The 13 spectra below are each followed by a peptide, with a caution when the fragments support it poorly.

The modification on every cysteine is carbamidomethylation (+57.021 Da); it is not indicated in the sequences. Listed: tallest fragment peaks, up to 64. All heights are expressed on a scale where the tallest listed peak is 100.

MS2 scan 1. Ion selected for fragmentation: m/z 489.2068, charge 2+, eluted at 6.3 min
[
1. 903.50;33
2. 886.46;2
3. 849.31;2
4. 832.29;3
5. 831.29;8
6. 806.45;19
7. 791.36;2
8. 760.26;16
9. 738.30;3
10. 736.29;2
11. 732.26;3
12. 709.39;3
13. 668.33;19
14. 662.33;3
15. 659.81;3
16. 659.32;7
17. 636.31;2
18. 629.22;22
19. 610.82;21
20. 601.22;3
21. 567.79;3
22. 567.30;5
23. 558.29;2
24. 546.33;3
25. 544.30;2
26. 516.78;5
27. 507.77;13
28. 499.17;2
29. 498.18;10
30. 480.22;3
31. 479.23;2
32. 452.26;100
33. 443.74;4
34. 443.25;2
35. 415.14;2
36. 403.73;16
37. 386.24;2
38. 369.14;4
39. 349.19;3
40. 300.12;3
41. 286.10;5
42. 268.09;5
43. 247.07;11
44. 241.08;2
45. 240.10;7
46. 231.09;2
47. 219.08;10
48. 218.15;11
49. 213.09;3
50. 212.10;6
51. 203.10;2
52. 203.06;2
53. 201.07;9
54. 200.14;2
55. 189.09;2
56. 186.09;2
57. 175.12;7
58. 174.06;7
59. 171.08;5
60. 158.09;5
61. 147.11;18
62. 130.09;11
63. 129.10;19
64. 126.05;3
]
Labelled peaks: 147.11 = y1 +K, 218.15 = y2 +A, 349.19 = y3 +M, 480.22 = y4 +M, 738.30 = y6 +EE, 240.10 = b2 +QE(-h2o), 369.14 = b3 +E, 498.18 = b4 +E, 629.22 = b5 +M, 760.26 = b6 +M, 831.29 = b7 +A, 129.10 = y1-H2O, 130.09 = y1-NH3, 200.14 = y2-H2O, 212.10 = a2
What it could be:
1. QE(-h2o)EEMMAK - very low, 30%
2. QEEE(-h2o)MMAK - very low, 30%
3. QEE(-h2o)EMMAK - very low, 30%
4. none of these - very low, 10%
The fragments leave the site open.
Organism: Homo sapiens

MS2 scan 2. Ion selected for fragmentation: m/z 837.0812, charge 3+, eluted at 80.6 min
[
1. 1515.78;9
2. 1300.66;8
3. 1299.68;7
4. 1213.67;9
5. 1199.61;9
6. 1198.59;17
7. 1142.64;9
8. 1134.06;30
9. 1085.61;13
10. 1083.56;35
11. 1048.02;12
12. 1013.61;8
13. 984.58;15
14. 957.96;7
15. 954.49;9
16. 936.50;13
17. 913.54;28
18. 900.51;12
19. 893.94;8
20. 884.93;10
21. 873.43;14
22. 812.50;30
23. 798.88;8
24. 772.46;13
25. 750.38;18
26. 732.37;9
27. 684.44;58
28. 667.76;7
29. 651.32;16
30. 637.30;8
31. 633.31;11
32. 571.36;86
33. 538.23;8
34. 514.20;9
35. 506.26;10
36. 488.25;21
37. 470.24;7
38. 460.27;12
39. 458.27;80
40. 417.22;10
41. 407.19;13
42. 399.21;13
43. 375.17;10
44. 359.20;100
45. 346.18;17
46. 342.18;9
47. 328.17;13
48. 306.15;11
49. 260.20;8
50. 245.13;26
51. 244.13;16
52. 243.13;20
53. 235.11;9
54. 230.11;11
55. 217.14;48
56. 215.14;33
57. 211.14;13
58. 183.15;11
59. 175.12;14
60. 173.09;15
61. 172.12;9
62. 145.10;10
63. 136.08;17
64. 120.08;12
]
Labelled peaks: 260.20 = y2 +LK, 460.27 = y4 +AE, 772.46 = y7 +AQI, 900.51 = y8 +Q, 1013.61 = y9 +L, 1142.64 = y10 +E, 1213.67 = y11 +A, 1048.02 = y19²⁺, 1134.06 = y21²⁺ +GD, 1198.59 = y22²⁺ +E, 243.13 = b2 +LE, 215.14 = a2
What it could be:
1. LEGDSTDLSDQIAELQAQIAELK and a sodium ion in place of a proton (+21.982 Da), position not fixed by the fragments - low, 40%
2. none of these - low, 60%

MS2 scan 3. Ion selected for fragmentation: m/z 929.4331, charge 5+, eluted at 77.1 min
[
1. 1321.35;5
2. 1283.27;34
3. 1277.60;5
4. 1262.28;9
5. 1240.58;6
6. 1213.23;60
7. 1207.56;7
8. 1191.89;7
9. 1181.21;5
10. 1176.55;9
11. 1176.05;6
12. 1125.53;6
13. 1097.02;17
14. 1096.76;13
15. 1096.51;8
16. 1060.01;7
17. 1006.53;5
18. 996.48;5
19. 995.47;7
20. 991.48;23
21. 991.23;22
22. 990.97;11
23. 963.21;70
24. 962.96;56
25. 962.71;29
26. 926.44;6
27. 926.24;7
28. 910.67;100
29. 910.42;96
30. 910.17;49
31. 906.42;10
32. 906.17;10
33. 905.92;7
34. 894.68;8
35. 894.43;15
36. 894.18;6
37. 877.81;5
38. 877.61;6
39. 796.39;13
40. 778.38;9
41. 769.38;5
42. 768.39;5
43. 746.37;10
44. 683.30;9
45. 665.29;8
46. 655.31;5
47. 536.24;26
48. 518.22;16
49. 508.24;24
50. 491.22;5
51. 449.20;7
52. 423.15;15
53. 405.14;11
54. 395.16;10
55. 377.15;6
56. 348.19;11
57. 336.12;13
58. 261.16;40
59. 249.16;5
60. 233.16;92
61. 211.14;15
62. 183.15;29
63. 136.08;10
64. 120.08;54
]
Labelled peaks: 769.38 = y13²⁺, 894.43 = y15²⁺ +HI, 995.47 = y17²⁺ +AM, 1060.01 = y18²⁺ +E, 1125.53 = y19²⁺ +M, 1176.05 = y20²⁺ +T, 1240.58 = y21²⁺ +E, 1213.23 = y31³⁺, 1283.27 = y33³⁺ +PI, 261.16 = b2 +FL, 348.19 = b3 +S, 683.30 = b6 +N(deam)GY, 796.39 = b7 +I, 1006.53 = b9 +PI, 665.29 = b6-H2O, 778.38 = b7-H2O, 233.16 = a2, 655.31 = a6, 768.39 = a7, 336.12 = N(deam)GY internal, 377.15 = DNF internal, 423.15 = SN(deam)GY internal, 449.20 = N(deam)GYI internal, 120.08 = imm F, 136.08 = imm Y, 1176.55 = y20²⁺ isotope
What it could be:
1. FLSN(deam)GYIPIPGQQDKDNFQETMEAMHIMGFSHEEILSM(ox)LK - low, 45%
2. FLSN(deam)GYIPIPGQQDKDNFQETMEAMHIM(ox)GFSHEEILSMLK - very low, 35%
3. none of these - very low, 20%
The fragments leave the site open.
Organism: Homo sapiens

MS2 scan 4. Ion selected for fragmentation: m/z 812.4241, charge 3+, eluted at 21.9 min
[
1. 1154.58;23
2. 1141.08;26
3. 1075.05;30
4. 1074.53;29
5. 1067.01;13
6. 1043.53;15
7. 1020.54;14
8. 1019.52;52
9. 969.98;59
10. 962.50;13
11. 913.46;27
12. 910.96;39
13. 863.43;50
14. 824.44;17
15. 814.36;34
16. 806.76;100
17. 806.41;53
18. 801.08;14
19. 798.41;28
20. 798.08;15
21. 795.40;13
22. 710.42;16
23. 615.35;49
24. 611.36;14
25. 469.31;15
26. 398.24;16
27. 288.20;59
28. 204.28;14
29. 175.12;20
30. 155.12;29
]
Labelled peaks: 175.12 = y1 +R, 288.20 = y2 +I, 615.35 = y5 +TPE, 806.41 = y14²⁺, 863.43 = y15²⁺ +N, 969.98 = y17²⁺ +NV, 1019.52 = y18²⁺ +V, 1141.08 = y21²⁺ +GSV, 155.12 = b1 +(+26)-K, 398.24 = b4 +GSV, 710.42 = b7 +VNV, 910.96 = b17²⁺, 1074.53 = b20²⁺ +TPE, 806.76 = prec-NH3³⁺
What it could be:
1. (+26)-KGSVVNVNPTNTRPQSDTPEIR - low, 40%
2. none of these - low, 60%

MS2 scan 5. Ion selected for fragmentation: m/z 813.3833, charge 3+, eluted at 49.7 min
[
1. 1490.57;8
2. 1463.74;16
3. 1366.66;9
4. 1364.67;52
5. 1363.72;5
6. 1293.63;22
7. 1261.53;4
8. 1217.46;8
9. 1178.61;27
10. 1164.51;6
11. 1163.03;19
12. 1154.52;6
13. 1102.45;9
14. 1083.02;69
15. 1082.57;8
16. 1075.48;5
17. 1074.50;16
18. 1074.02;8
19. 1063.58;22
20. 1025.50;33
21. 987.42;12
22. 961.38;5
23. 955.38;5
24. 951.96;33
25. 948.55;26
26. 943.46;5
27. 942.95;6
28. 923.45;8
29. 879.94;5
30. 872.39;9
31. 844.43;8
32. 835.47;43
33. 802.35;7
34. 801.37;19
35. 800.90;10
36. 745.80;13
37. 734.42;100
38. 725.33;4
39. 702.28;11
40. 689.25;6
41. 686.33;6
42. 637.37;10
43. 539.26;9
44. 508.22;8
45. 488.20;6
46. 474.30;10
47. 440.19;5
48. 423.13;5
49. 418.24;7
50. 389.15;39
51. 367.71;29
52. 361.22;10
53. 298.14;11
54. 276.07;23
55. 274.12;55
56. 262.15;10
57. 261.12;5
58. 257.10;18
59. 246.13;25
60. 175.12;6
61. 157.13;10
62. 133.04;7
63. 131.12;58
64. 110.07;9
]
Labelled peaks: 175.12 = y1 +R, 262.15 = y2 +S, 361.22 = y3 +V, 474.30 = y4 +L, 637.37 = y5 +Y, 734.42 = y6 +P, 367.71 = y6²⁺, 835.47 = y7 +T, 418.24 = y7²⁺, 948.55 = y8 +I, 1063.58 = y9 +D, 1178.61 = y10 +N(deam), 1293.63 = y11 +D, 1364.67 = y12 +A, 1463.74 = y13 +V, 800.90 = y14²⁺ +H, 844.43 = y15²⁺ +S, 879.94 = y16²⁺ +A, 923.45 = y17²⁺ +S, 951.96 = y18²⁺ +G, 1025.50 = y19²⁺ +F, 1083.02 = y20²⁺ +D, 1163.03 = y21²⁺ +C, 274.12 = b2 +LC, 389.15 = b3 +D, 488.20 = b9²⁺, 1490.57 = b14, 745.80 = b14²⁺, 942.95 = y18-H2O²⁺, 1074.02 = y20-H2O²⁺, 1074.50 = y20-NH3²⁺, 1154.52 = y21-NH3²⁺, 246.13 = a2, 261.12 = PY internal, 276.07 = CD internal, 423.13 = CDF internal, 110.07 = imm H, 133.04 = imm C(cam)
What it could be:
1. LCDFGSASHVADN(deam)DITPYLVSR - high, 99%
Molecular formula: C105H160N28O37S | Intensity explained: 75% | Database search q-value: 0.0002 | Organism: Homo sapiens | Residues whose order the peaks leave open: none

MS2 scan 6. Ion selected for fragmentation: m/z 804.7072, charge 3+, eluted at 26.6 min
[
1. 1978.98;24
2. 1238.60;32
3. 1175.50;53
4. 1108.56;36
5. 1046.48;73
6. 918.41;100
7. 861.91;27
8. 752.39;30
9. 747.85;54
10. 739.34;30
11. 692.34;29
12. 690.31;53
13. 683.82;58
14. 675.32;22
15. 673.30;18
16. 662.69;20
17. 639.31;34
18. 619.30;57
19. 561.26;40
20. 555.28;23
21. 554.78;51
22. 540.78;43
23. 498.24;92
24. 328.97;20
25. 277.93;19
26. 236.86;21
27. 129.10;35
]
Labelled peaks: no assignments
What it could be: unidentified

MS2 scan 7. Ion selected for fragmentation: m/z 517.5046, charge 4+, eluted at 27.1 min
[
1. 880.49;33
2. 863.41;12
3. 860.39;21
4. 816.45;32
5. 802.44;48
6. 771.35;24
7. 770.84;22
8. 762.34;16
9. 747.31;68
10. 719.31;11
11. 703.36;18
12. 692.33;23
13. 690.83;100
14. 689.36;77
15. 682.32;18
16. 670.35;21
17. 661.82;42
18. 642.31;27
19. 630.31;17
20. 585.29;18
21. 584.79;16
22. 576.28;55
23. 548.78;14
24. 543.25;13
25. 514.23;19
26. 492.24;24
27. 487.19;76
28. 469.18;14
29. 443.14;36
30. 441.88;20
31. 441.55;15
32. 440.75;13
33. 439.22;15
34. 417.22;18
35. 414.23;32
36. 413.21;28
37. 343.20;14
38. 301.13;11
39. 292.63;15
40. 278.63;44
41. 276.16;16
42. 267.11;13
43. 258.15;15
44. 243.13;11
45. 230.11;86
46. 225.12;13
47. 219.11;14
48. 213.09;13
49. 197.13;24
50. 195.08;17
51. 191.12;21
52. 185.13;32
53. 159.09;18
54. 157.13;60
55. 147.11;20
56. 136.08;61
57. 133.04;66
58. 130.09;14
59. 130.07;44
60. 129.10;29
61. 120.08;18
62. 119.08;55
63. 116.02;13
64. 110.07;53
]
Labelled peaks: 147.11 = y1 +K, 276.16 = y2 +E, 439.22 = y3 +Y, 689.36 = y5 +HI, 584.79 = y9²⁺, 642.31 = y10²⁺ +N(deam), 690.83 = y11²⁺ +P, 770.84 = y12²⁺ +C, 514.23 = y12³⁺, 230.11 = b2 +TQ, 343.20 = b3 +I, 129.10 = y1-H2O, 130.09 = y1-NH3, 258.15 = y2-H2O, 576.28 = y9-NH3²⁺, 682.32 = y11-NH3²⁺, 762.34 = y12-NH3²⁺, 213.09 = b2-NH3, 543.25 = HIYE internal, 110.07 = imm H, 133.04 = imm C(cam), 136.08 = imm Y
What it could be:
1. TQIAICPN(deam)NHEVHIYEK - low, 60%
2. TQIAICPNN(deam)HEVHIYEK - very low, 35%
The fragments leave the site open.
Organism: Homo sapiens

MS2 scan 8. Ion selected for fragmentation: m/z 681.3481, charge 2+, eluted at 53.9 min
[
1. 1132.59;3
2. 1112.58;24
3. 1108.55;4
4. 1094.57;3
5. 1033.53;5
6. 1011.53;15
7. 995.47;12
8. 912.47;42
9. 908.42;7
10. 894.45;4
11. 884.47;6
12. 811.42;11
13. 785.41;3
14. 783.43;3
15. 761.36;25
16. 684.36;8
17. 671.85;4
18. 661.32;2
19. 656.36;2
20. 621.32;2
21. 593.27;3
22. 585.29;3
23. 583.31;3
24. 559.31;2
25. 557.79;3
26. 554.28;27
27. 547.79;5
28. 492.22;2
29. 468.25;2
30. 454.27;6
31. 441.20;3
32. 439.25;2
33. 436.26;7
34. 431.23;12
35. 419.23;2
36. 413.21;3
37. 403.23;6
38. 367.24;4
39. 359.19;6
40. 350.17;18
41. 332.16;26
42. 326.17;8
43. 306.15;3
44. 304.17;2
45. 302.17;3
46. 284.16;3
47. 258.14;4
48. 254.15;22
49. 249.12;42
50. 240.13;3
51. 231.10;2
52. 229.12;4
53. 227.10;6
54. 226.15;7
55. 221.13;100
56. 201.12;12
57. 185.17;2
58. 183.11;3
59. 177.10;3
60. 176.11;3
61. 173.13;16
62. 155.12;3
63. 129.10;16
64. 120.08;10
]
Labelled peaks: 492.22 = y4, 593.27 = y5 +T, 761.36 = y7 +PA, 908.42 = y8 +F, 995.47 = y9 +S, 1108.55 = y10 +I, 254.15 = b2 +(+26)-LN, 367.24 = b3 +I, 454.27 = b4 +S, 129.10 = y1-H2O, 258.14 = y2-NH3, 436.26 = b4-H2O, 226.15 = a2, 120.08 = imm F
What it could be:
1. (+26)-LNISFPATGCQK - fairly high, 90%
Intensity explained: 21% | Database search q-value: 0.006 | Organism: Homo sapiens | Residues whose order the peaks leave open: L1-N2, P6-A7, G9-K12

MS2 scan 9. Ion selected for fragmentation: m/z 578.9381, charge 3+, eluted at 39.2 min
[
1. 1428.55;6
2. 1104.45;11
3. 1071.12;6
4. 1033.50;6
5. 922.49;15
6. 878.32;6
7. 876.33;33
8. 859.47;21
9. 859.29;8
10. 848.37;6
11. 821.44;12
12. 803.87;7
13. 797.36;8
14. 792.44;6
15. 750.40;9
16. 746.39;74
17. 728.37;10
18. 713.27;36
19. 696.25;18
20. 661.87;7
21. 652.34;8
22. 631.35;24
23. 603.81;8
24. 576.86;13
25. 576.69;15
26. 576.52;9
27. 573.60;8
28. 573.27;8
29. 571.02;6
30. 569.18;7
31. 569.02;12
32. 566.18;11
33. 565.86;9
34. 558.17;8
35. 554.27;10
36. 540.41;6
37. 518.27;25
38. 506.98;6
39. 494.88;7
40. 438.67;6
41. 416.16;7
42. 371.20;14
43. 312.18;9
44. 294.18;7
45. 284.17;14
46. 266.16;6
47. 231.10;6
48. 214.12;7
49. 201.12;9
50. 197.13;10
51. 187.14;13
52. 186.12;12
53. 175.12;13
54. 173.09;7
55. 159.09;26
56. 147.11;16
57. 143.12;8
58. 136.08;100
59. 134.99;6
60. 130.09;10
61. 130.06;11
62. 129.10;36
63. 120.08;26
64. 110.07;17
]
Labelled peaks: 147.11 = y1 +K, 284.17 = y2 +H, 371.20 = y3 +S, 518.27 = y4 +F, 631.35 = y5 +L, 746.39 = y6 +D, 859.47 = y7 +L, 803.87 = y13²⁺, 713.27 = b6, 876.33 = b7 +Y, 438.67 = b7²⁺, 1104.45 = b9 +LD, 129.10 = y1-H2O, 130.09 = y1-NH3, 266.16 = y2-H2O, 728.37 = y6-H2O, 696.25 = b6-NH3, 573.27 = prec-NH3³⁺, 110.07 = imm H, 120.08 = imm F, 136.08 = imm Y
What it could be:
1. KD(-h2o)DEENYLDLFSHK - very low, 25%
2. KDD(-h2o)EENYLDLFSHK - very low, 25%
3. KDDE(-h2o)ENYLDLFSHK - very low, 20%
4. KDDEE(-h2o)NYLDLFSHK - very low, 20%
The fragments leave the site open.
Organism: Homo sapiens

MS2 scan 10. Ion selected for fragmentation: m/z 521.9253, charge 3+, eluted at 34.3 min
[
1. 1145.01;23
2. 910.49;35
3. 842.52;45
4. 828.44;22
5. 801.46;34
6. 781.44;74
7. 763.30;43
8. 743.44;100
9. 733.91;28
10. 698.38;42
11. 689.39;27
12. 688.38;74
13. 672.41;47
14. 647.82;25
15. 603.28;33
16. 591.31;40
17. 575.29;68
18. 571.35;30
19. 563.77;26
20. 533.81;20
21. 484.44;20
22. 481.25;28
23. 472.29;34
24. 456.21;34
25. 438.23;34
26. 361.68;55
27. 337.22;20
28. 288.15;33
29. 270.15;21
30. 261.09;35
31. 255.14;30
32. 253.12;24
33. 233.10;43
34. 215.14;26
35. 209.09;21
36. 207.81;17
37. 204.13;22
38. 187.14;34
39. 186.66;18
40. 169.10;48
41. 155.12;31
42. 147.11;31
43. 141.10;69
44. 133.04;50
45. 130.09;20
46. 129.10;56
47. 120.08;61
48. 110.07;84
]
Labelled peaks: 147.11 = y1 +K, 204.13 = y2 +G, 438.23 = y4 +YA, 575.29 = y5 +H, 288.15 = y5²⁺, 688.38 = y6 +I, 801.46 = y7 +I, 481.25 = y8²⁺ +C, 647.82 = y11²⁺ +ADF, 270.15 = b2 +(+26)-DK, 456.21 = b4 +AD, 603.28 = b5 +F, 763.30 = b6 +C, 563.77 = b9²⁺ +IIH, 129.10 = y1-H2O, 130.09 = y1-NH3, 253.12 = b2-NH3, 110.07 = imm H, 120.08 = imm F, 133.04 = imm C(cam)
What it could be:
1. (+26)-DKADFCIIHYAGK - medium, 75%
2. none of these - very low, 25%

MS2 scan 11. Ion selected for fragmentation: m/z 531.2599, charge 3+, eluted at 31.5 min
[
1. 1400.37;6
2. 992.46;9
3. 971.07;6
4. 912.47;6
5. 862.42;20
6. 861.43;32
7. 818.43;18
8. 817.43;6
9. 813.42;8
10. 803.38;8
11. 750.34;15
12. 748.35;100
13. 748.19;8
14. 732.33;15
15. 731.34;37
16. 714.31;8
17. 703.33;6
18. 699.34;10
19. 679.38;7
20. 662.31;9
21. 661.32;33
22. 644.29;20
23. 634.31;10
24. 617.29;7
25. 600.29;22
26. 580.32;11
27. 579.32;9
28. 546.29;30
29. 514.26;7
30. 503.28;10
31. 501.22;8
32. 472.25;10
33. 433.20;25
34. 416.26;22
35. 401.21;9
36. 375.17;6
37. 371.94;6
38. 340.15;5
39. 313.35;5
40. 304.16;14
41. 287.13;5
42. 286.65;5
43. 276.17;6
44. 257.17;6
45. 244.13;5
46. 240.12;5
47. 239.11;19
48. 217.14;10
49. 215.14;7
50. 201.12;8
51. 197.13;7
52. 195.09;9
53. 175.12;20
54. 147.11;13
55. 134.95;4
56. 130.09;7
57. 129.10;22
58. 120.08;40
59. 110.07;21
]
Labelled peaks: 175.12 = y1 +R, 304.16 = y2 +E, 433.20 = y3 +E, 546.29 = y4 +L, 661.32 = y5 +D, 748.35 = y6 +S, 861.43 = y7 +I, 992.46 = y8 +M, 244.13 = b2 +N(deam)K, 501.22 = b4 +QE, 600.29 = b5 +V, 731.34 = b6 +M, 287.13 = y2-NH3, 644.29 = y5-NH3, 714.31 = b6-NH3, 201.12 = IS internal
What it could be:
1. N(deam)KQEVMISDLEER - fairly high, 90%
Molecular formula: C65H110N18O26S | Intensity explained: 46% | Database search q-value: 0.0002 | Organism: Homo sapiens | Residues whose order the peaks leave open: N1-K2, Q3-E4

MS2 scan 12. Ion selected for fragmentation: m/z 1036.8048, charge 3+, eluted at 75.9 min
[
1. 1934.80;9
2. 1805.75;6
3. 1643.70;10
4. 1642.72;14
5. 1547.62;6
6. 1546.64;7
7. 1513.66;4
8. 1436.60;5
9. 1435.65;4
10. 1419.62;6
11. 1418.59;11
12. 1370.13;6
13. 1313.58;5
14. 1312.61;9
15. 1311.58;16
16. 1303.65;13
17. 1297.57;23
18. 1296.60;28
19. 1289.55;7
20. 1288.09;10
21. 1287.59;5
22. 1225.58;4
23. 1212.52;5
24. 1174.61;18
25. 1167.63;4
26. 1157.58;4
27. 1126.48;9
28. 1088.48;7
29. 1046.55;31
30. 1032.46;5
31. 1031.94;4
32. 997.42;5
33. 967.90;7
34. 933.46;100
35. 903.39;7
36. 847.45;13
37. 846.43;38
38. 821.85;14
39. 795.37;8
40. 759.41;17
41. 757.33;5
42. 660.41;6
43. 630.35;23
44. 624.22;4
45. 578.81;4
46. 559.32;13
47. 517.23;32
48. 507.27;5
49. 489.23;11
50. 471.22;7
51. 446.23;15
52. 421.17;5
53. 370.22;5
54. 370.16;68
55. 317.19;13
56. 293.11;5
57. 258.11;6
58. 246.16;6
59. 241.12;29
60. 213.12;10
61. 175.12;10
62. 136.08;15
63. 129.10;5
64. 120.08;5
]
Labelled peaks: 175.12 = y1 +R, 246.16 = y2 +A, 317.19 = y3 +A, 446.23 = y4 +E, 559.32 = y5 +L, 630.35 = y6 +A, 759.41 = y7 +E, 846.43 = y8 +S, 933.46 = y9 +S, 1046.55 = y10 +L, 1174.61 = y11 +Q, 1303.65 = y12 +E, 1296.60 = y23²⁺, 1370.13 = y24²⁺ +F, 241.12 = b2 +(+26)-VD, 370.16 = b3 +E, 517.23 = b4 +F, 1212.52 = b10, 1311.58 = b11 +V, 1513.66 = b13 +SD, 757.33 = b13²⁺, 1642.72 = b14 +E, 821.85 = b14²⁺, 1805.75 = b15 +Y, 903.39 = b15²⁺, 1934.80 = b16 +E, 967.90 = b16²⁺, 1031.94 = b17²⁺ +Q, 1088.48 = b18²⁺ +L, 1157.58 = y11-NH3, 578.81 = y11-H2O²⁺, 1287.59 = y23-H2O²⁺, 1288.09 = y23-NH3²⁺, 213.12 = a2, 489.23 = a4, 258.11 = EQ internal, 293.11 = EY internal, 421.17 = YEQ internal, 120.08 = imm F, 136.08 = imm Y
What it could be:
1. (+26)-VDEFPLCGHMVSDEYEQLSSEALEAAR - medium, 75%
2. none of these - very low, 25%

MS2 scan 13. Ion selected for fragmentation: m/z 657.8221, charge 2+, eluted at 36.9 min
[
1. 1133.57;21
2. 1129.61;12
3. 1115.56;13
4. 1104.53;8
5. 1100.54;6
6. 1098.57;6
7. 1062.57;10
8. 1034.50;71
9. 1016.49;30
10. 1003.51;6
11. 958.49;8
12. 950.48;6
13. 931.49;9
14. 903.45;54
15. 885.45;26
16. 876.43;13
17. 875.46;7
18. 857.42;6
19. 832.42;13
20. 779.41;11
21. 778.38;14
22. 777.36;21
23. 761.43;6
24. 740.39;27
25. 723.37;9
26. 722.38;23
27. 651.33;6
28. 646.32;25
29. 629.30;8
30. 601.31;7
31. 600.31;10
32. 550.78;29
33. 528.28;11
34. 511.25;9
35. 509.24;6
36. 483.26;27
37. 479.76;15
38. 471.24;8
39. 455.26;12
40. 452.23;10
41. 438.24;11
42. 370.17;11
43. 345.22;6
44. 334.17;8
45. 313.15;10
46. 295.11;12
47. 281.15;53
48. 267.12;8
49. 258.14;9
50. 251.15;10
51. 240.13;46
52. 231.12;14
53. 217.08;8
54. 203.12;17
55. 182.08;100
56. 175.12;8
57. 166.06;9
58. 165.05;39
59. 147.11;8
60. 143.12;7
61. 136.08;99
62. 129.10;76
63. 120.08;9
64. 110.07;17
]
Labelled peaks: 182.08 = y1 +Y, 281.15 = y2 +V, 258.14 = b2 +EK, 740.39 = b7, 903.45 = b8 +Y, 452.23 = b8²⁺, 1034.50 = b9 +M, 1133.57 = b10 +V, 240.13 = b2-H2O, 722.38 = b7-H2O, 885.45 = b8-H2O, 1016.49 = b9-H2O, 509.24 = b9-NH3²⁺, 1115.56 = b10-H2O, 875.46 = a8, 203.12 = MV-CO internal, 231.12 = MV internal, 267.12 = YM-CO internal, 295.11 = YM internal, 313.15 = PSQ internal, 334.17 = GIY internal, 370.17 = PSQG internal, 483.26 = PSQGI internal, 646.32 = PSQGIY internal, 136.08 = imm Y
What it could be:
1. EKPSQGIYMVY - high, 99%
Molecular formula: C60H91N13O18S | Intensity explained: 60% | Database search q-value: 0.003 | Organism: Homo sapiens | Residues whose order the peaks leave open: E1-K2, P3-I7

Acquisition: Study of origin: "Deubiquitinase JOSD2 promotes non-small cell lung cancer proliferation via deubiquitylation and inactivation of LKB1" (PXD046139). The origin of the sample is Homo sapiens. The study asks how the deubiquitinase JOSD2 promotes non-small cell lung cancer growth, and it identifies LKB1 as a substrate whose kinase activity JOSD2 suppresses. Experimental condition: material: cell lysate affinity pull-down. Enzymatic digestion was performed using trypsin. The peptide ions were fragmented by HCD; the mass spectrometer was Q Exactive Plus.